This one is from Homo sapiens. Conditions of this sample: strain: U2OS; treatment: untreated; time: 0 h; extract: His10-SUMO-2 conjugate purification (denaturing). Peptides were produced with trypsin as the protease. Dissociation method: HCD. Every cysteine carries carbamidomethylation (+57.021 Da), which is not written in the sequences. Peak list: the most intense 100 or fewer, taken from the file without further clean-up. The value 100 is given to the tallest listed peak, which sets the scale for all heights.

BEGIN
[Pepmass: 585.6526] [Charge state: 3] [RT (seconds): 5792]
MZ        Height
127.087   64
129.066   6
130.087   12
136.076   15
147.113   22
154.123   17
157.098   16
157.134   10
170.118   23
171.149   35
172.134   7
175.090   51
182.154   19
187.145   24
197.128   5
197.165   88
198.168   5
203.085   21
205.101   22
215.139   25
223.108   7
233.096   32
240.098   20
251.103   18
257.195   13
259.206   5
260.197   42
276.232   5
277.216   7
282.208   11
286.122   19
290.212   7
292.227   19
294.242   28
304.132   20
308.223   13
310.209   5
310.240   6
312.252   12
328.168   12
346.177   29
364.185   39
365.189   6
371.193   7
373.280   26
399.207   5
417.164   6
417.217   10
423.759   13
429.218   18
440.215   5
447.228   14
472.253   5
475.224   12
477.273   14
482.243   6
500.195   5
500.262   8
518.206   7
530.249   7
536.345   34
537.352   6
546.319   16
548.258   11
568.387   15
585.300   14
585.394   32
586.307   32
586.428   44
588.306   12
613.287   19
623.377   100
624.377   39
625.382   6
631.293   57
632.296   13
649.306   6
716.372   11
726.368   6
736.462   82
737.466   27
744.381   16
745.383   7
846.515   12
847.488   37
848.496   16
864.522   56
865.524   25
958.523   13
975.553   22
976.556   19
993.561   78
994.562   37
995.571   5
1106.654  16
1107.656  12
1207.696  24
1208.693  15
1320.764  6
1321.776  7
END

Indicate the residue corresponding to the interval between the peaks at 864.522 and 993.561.
A difference of 129.039 is observed; it matches glutamate (E), residue mass 129.043.

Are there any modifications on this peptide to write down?
None to report.

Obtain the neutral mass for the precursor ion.
With 1.00728 as the proton mass, (m/z − 1.00728) × 3 = 1753.936 Da.

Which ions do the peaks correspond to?
| m/z | ion |
|---|---|
| 130.09 | y1-NH3 |
| 136.08 | immonium Y |
| 147.11 | y1 |
| 175.09 | a2 |
| 187.15 | y3++ |
| 197.13 | internal LT-H2O |
| 203.09 | b2 |
| 205.10 | internal MT-CO |
| 215.14 | internal LT |
| 223.11 | internal SY-CO |
| 233.10 | internal MT |
| 251.10 | internal SY |
| 260.20 | y2 |
| 286.12 | b3-H2O |
| 304.13 | b3 |
| 328.17 | internal TML-H2O |
| 346.18 | internal TML |
| 364.19 | internal LSY |
| 365.19 | internal LSY isotope |
| 371.19 | internal IEQ |
| 373.28 | y3 |
| 417.16 | b4-H2O |
| 423.76 | y7-H2O++ |
| 447.23 | internal TMLT |
| 477.27 | internal LSYL |
| 530.25 | b5-H2O |
| 536.35 | y4 |
| 537.35 | y4 isotope |
| 548.26 | b5 |
| 623.38 | y5 |
| 624.38 | y5 isotope |
| 625.38 | y5 2nd isotope |
| 631.29 | b6-H2O |
| 632.30 | b6-H2O isotope |
| 649.31 | b6 |
| 736.46 | y6 |
| 737.47 | y6 isotope |
| 744.38 | b7-H2O |
| 745.38 | b7-H2O isotope |
| 846.52 | y7-H2O |
| 847.49 | y7-NH3 |
| 848.50 | y7-NH3 isotope |
| 864.52 | y7 |
| 865.52 | y7 isotope |
| 975.55 | y8-H2O |
| 976.56 | y8-H2O isotope |
| 993.56 | y8 |
| 994.56 | y8 isotope |
| 995.57 | y8 2nd isotope |
| 1106.65 | y9 |
| 1107.66 | y9 isotope |
| 1207.70 | y10 |
| 1208.69 | y10 isotope |
| 1320.76 | y11 |
| 1321.78 | y11 isotope |

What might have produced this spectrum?
AMTMLTIEQLSYLLK [99%]

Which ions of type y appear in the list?
y1, y2, y3, y4, y5, y6, y7, y8, y9, y10 and y11.

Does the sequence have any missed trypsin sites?
It has none.

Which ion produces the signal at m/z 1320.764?
Identity of m/z 1320.764: y11 - the last 11 residues (LTIEQLSYLLK), charge 1+.